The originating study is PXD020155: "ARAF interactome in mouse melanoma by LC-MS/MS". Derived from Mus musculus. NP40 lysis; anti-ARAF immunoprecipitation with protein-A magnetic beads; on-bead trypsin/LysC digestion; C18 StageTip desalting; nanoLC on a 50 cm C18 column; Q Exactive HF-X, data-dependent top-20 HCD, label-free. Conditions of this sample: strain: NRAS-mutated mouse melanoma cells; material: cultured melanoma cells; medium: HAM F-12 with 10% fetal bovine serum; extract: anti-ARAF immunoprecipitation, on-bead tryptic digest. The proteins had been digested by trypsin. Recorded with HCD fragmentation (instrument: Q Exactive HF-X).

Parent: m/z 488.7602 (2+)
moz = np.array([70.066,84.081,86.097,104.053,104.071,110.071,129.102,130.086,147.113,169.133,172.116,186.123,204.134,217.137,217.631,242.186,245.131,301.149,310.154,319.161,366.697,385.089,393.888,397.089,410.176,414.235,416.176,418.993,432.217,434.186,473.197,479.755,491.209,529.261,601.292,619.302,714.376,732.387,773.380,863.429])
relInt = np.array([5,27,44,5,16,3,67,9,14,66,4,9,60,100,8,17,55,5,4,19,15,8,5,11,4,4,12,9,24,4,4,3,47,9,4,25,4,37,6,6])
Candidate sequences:
* LMLKGDDGK | 99%
Chemical formula: C41H73N11O14S; Monoisotopic mass: 975.5059 Da; Explained intensity: 81%; Bonds covered: 8 of 8; Precursor neutral mass: 975.506 Da
Ions assigned:
147.113 → y1
204.134 → y2
319.161 → y3
434.186 → y4
491.209 → y5
619.302 → y6
310.154 → y6²⁺
732.387 → y7
366.697 → y7²⁺
863.429 → y8
432.217 → y8²⁺
245.131 → b2
773.380 → b7
129.102 → y1-H2O
130.086 → y1-NH3
186.123 → y2-H2O
301.149 → y3-H2O
416.176 → y4-H2O
473.197 → y5-H2O
601.292 → y6-H2O
714.376 → y7-H2O
217.137 → a2
479.755 → p-H2O²⁺
242.186 → LK internal
414.235 → LKGD internal
84.081 → imm. K-NH3
86.097 → imm. L/I
104.053 → imm. M